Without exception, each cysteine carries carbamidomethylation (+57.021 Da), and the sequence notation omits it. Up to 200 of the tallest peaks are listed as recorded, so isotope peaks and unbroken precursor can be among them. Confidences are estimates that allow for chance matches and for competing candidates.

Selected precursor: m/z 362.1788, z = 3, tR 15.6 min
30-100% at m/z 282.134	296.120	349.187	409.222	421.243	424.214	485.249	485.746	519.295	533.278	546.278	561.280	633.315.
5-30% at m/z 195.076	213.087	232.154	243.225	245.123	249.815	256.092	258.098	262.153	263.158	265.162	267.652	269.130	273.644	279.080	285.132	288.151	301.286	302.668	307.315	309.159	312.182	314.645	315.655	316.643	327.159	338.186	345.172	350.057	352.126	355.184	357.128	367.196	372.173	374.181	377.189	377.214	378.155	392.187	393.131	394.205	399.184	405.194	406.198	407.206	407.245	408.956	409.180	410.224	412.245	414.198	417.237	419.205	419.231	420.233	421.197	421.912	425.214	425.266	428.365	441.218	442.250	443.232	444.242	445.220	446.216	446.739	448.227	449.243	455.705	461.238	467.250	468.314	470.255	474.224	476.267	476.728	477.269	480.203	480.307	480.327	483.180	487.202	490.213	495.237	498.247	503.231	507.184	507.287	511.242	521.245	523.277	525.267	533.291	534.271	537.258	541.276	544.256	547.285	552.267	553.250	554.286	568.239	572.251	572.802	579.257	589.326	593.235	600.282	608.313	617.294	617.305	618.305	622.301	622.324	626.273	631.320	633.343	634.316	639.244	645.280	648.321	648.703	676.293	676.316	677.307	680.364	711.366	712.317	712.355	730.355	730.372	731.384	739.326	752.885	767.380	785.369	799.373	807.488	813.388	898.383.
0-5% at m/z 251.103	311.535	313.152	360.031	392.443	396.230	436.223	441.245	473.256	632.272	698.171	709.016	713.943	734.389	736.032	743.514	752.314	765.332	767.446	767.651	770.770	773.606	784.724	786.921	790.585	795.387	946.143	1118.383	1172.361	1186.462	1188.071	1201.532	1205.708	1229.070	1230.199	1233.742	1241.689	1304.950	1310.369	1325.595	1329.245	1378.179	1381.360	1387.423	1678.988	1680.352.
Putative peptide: REQADFYR (0.90)
PTMs: none
Theoretical neutral mass: 1083.5098 Da
Mass error: +4.4 ppm
Matched intensity: 6%
Peak labels:
m/z 485.249: b4
m/z 327.159: y5-H2O++
m/z 455.705: b7++
m/z 600.282: b5
m/z 374.181: b6++
m/z 269.130: b2-NH3
m/z 338.186: y2
m/z 799.373: y6

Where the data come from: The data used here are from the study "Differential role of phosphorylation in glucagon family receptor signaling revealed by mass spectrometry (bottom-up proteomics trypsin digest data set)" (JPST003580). Organism(s): Homo sapiens. The sample: strain: FreeStyle 293-F; material: cells; treatment: vehicle (DMSO); time: 10 min. Digest: trypsin.